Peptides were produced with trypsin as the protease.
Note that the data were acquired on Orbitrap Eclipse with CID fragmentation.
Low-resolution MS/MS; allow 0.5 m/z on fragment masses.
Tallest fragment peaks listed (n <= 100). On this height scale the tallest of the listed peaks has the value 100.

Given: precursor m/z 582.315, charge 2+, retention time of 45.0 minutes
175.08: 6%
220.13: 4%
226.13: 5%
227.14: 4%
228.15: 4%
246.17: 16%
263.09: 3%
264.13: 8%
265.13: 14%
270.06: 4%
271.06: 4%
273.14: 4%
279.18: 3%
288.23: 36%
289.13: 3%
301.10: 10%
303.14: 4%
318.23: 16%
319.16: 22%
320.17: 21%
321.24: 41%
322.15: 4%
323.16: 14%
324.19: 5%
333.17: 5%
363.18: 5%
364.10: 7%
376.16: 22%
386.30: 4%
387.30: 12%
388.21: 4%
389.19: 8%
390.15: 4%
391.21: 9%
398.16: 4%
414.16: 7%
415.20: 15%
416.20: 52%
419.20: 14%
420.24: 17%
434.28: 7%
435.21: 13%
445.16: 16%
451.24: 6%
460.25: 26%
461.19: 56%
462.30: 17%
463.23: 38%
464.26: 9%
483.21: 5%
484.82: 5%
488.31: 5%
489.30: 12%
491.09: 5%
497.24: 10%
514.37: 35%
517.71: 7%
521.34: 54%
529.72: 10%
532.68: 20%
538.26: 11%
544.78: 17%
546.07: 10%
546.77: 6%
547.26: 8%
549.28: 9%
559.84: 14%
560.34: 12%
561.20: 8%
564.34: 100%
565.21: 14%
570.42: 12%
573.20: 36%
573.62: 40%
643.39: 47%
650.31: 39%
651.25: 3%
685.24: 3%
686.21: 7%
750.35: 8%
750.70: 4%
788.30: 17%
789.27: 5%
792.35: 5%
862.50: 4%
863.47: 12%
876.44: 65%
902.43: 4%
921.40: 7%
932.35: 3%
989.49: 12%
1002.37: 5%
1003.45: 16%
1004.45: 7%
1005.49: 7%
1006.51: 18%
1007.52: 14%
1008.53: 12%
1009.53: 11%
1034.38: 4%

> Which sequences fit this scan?
(+304.21)-TDEPELR
Estimated confidence: high
Other candidates: none close

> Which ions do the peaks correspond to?
y1 175.08; y2 288.23; y4 514.37; b2 521.34; p-H2O^2 573.62; y5 643.39; b3 650.31; b3 13C 651.25; b5 876.44; b6 989.49

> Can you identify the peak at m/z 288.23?
At m/z 288.23: y2, corresponding to the last 2 residues (LR), charge 1+.

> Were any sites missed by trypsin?
Zero.